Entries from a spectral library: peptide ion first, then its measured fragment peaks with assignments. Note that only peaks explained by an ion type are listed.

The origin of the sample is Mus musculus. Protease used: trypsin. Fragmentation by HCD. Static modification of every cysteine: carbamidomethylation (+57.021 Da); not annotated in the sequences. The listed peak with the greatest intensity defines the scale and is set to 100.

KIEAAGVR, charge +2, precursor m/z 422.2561
158.092	5	y1-17
175.119	17	y1
242.187	4	b2
314.183	7	y3-17
385.219	7	y4-17
402.242	19	y4
473.283	40	y5
584.313	8	y6-18
602.326	100	y6
715.411	66	y7
Confidence in the match: high, 99%